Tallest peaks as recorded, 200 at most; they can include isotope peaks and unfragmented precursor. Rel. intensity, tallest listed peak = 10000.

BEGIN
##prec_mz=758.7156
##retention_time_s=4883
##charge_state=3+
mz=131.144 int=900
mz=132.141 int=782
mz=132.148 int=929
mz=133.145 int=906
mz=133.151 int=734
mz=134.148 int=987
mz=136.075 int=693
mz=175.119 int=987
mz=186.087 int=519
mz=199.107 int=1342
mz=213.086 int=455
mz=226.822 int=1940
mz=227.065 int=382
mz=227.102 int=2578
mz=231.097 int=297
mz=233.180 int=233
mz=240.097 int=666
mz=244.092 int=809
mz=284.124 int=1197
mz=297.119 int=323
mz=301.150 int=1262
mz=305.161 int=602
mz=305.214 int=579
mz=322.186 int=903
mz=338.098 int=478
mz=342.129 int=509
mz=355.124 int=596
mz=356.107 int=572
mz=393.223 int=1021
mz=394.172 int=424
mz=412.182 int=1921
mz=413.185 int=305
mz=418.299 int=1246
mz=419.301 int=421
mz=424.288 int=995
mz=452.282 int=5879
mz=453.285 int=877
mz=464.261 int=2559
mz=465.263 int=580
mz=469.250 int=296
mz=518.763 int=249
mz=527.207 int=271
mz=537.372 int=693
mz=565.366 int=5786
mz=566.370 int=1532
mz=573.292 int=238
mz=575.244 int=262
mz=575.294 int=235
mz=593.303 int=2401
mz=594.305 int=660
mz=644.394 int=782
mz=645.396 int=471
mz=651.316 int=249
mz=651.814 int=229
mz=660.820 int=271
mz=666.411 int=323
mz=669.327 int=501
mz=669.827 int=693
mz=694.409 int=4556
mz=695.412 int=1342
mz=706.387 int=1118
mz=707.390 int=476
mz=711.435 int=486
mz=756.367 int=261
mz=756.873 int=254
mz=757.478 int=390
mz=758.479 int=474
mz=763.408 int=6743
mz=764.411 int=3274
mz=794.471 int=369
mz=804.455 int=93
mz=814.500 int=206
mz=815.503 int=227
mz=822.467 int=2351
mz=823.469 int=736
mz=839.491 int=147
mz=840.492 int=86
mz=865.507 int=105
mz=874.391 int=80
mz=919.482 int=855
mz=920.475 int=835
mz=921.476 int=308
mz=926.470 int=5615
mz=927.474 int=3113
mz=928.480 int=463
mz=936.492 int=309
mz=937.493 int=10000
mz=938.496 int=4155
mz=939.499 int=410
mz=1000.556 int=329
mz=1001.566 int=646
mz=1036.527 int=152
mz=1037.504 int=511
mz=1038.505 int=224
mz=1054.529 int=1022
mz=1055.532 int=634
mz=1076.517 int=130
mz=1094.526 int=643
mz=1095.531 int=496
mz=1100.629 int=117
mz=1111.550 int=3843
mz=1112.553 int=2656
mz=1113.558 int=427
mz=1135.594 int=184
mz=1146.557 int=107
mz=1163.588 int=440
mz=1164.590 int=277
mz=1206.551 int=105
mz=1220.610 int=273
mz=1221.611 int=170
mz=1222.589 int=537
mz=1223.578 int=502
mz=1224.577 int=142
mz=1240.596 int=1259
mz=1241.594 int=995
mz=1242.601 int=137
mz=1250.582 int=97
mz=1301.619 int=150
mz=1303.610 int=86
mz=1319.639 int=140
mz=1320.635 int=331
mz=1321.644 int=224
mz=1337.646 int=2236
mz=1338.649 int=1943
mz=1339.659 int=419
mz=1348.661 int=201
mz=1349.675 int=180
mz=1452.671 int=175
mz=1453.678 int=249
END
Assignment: [TMTpro]-FIEQDPEGQYGLEAAFR [very strong, 99%]
Chemical formula: C97[13C]7H153N23[15N]2O32
Theoretical neutral mass: 2273.1289 Da
Mass error: -1.7 ppm
Intensity explained: 85%
Bond coverage: 16 of 16
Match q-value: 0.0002
Neutral mass: 2273.125 Da
Order taken from the database: none
Peak labels:
mz,ion
175.12,y(1)
322.19,y(2)
393.22,y(3)
464.26,y(4)
593.30,y(5)
706.39,y(6)
763.41,y(7)
926.47,y(8)
1054.53,y(9)
1111.55,y(10)
1240.60,y(11)
1337.65,y(12)
669.33,y(12) 2+
1452.67,y(13)
452.28,b(1)
565.37,b(2)
694.41,b(3)
822.47,b(4)
937.49,b(5)
1163.59,b(7)
1220.61,b(8)
1348.66,b(9)
305.16,y(2)-NH3
575.29,y(5)-H2O
1036.53,y(9)-H2O
1037.50,y(9)-NH3
518.76,y(9)-H2O 2+
1094.53,y(10)-NH3
1222.59,y(11)-H2O
1319.64,y(12)-H2O
804.46,b(4)-H2O
919.48,b(5)-H2O
1146.56,b(7)-NH3
424.29,a(1)
537.37,a(2)
666.41,a(3)
794.47,a(4)
1135.59,a(7)
186.09,int. GQ
199.11,int. PE-CO
213.09,int. DP
227.10,int. PE
244.09,int. QD
284.12,int. PEG
342.13,int. DPE
412.18,int. PEGQ
575.24,int. PEGQY
136.08,imm Y
305.21,tag ion
131.14,reporter
132.14,reporter
132.15,reporter
133.15,reporter
133.15,reporter
134.15,reporter
413.19,int. PEGQ 13C
453.29,b(1) 13C
465.26,y(4) 13C
566.37,b(2) 13C
594.31,y(5) 13C
669.83,y(12) 2+ 13C
695.41,b(3) 13C
707.39,y(6) 13C
764.41,y(7) 13C
823.47,b(4) 13C
927.47,y(8) 13C
928.48,y(8) 13C2
938.50,b(5) 13C
939.50,b(5) 13C2
1038.51,y(9)-NH3 13C
1055.53,y(9) 13C
1095.53,y(10)-NH3 13C
1112.55,y(10) 13C
1113.56,y(10) 13C2
1164.59,b(7) 13C
1221.61,b(8) 13C
1241.59,y(11) 13C
1242.60,y(11) 13C2
1338.65,y(12) 13C
1339.66,y(12) 13C2
1349.68,b(9) 13C
1453.68,y(13) 13C

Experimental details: The digestion used trypsin. The measurements were made on Orbitrap Fusion Lumos.